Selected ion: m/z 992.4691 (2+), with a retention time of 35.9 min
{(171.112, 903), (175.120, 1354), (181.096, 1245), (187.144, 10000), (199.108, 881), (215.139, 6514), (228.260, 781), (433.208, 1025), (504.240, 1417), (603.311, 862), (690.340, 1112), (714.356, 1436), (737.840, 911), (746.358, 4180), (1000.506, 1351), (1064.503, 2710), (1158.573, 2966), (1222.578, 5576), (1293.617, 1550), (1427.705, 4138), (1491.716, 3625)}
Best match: TIYDPTAGTGGM[Oxidation]LSVAEER
Est. probability: 99%
PTMs: oxidation on M12
Monoisotopic mass: 1982.9255 Da
Precursor mass error: -0.9 ppm
Bond coverage: 10 of 18
Taxon: Caulobacter vibrioides
Interpreted peaks:
171.112  int(VA)
175.120  y(1)
181.096  int(PT-H2O)
187.144  a(2)
199.108  int(PT)
215.139  b(2)
433.208  y(3)
504.240  y(4)
603.311  y(5)
690.340  y(6)
737.840  y(15)-NH3²⁺
746.358  y(15)²⁺
1000.506  y(10)-CH4SO
1064.503  y(10)
1158.573  y(12)-CH4SO
1222.578  y(12)
1293.617  y(13)
1491.716  y(15)

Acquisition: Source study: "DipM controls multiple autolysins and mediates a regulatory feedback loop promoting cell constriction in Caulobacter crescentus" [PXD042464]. The material is from Caulobacter vibrioides. Sample details: strain: NA1000 derivative; material: cells; extract: anti-FLAG co-immunoprecipitation after formaldehyde crosslinking. Proteolysis: trypsin. The instrument was Q Exactive Plus, and the fragmentation method was HCD.